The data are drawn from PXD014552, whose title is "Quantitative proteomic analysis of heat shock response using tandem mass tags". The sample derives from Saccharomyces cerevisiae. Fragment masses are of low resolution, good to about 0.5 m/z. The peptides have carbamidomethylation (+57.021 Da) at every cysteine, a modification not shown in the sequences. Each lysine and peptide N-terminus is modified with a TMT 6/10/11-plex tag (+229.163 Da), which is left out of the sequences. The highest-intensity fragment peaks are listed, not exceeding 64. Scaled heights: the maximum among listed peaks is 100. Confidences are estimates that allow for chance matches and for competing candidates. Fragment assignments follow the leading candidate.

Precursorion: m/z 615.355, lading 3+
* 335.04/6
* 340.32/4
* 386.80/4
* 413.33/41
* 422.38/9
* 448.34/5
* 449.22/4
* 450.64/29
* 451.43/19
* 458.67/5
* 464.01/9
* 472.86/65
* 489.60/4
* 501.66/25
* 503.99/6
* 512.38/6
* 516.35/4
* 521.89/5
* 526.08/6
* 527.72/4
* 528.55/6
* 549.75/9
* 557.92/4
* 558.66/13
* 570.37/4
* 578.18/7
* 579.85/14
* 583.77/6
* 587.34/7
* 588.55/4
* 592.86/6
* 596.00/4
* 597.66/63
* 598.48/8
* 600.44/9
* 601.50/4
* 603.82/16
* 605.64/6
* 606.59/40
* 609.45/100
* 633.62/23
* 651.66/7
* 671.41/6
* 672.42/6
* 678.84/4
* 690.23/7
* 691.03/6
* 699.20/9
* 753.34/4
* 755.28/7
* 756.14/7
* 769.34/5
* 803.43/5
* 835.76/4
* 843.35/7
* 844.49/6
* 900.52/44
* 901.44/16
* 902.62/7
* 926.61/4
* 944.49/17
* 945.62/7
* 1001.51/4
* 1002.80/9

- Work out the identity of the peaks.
  335.04: y2+; 422.38: b6++; 448.34: y3+; 450.64: y7++; 464.01: b7-H2O++; 472.86: b7++; 501.66: y8++; 587.34: y10++; 609.45: p-H2O+++; 633.62: b10-H2O++; 671.41: b4+; 699.20: b11++; 803.43: y6+; 900.52: y7+; 901.44: y7+ iso1; 944.49: b7+; 945.62: b7+ iso1; 1001.51: y8+

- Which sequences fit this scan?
  1) NTLLTATPIELICR - 99%

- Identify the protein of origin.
  Suppressor of mar1-1 protein (SUM1, P46676), residues 811 to 824.